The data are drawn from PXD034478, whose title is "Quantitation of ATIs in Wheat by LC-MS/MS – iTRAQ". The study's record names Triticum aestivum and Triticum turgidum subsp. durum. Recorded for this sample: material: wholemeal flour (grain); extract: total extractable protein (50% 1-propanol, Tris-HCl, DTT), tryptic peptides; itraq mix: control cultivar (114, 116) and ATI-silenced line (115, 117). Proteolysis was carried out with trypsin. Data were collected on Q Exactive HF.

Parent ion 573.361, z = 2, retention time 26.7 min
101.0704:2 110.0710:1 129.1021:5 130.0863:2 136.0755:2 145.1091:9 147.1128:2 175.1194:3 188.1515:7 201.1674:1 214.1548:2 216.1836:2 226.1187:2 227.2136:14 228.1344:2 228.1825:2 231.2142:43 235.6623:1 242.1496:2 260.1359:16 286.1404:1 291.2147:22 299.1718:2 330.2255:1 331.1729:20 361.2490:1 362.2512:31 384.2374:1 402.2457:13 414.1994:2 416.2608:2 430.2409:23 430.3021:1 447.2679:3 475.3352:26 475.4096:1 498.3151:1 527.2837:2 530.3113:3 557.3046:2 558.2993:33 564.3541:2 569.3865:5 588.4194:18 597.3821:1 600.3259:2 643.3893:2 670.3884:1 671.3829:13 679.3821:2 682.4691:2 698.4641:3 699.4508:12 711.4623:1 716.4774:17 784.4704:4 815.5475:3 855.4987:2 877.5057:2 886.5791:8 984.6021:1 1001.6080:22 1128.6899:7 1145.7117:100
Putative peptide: [iTRAQ4plex]-DAVQIIAK[iTRAQ4plex]
Probability: 0.99
Modified residues: an iTRAQ 4-plex tag on the N-terminus and an iTRAQ 4-plex tag on K8
Molecular formula: C46[13C]6H92N12[15N]2O14
Explained intensity: 71%
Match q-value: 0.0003
Neutral mass: 1144.707 Da
Interpreted peaks: parent 1145.7117; b4 558.2993; y2 362.2512; y3 475.3352; b3 430.2409; y1 291.2147; b2 331.1729; y4 588.4194; y5 716.4774; b1 260.1359; b5 671.3829; a3 402.2457; y5-NH3 699.4508; intact tag 145.1091; y7 886.5791; b6 784.4704; y6 815.5475; int AVQ 299.1718; a5 643.3893; int VQ 228.1344; int QI-CO 214.1548; int QI 242.1496; imm Q 101.0704; parent-H2O++ 564.3541; b7 855.4987